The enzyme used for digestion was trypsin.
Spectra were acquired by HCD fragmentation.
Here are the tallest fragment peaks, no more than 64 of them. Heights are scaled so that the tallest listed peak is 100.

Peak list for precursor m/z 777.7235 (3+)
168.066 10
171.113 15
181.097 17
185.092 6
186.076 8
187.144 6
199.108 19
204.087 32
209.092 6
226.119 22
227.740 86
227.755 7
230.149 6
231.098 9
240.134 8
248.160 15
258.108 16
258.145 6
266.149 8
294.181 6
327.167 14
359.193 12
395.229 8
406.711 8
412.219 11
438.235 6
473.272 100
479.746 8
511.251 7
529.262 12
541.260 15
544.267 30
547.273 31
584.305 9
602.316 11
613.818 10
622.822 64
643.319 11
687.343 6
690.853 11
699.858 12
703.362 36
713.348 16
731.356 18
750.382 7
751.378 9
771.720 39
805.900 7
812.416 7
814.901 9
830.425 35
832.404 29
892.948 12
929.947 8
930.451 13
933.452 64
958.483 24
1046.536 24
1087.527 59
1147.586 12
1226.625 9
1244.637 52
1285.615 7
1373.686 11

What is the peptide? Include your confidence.
KETSTPSVQEPTLTETEPQTK
P(correct): 0.99

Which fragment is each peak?
* 171.113 = internal-TP-CO
* 181.097 = internal-TP-H2O
* 185.092 = internal-PS
* 199.108 = internal-TP
* 226.119 = internal-PQ
* 230.149 = a2
* 231.098 = internal-ET
* 240.134 = b2-H2O
* 248.160 = y2
* 258.108 = internal-QE
* 258.145 = b2
* 327.167 = internal-PQT
* 359.193 = b3
* 406.711 = b8-H2O++
* 412.219 = internal-PSVQ
* 473.272 = y4
* 479.746 = b9++
* 529.262 = b5-H2O
* 541.260 = internal-PSVQE
* 544.267 = b10++
* 547.273 = b5
* 584.305 = y5-H2O
* 602.316 = y5
* 613.818 = y11-H2O++
* 622.822 = y11++
* 643.319 = b12++
* 687.343 = y12++
* 690.853 = b13-H2O++
* 699.858 = b13++
* 703.362 = y6
* 713.348 = b7-H2O
* 731.356 = b7
* 750.382 = b14++
* 751.378 = y13++
* 771.720 = prec-H2O+++
* 805.900 = b15-H2O++
* 812.416 = b8-H2O
* 814.901 = b15++
* 830.425 = b8
* 832.404 = y7
* 892.948 = y16++
* 929.947 = b17++
* 930.451 = b17++ iso1
* 933.452 = y8
* 958.483 = b9
* 1046.536 = y9
* 1087.527 = b10
* 1147.586 = y10
* 1226.625 = y11-H2O
* 1244.637 = y11
* 1285.615 = b12
* 1373.686 = y12

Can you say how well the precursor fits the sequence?
m/z calculated: 777.7236. Resulting error: -0.1 ppm.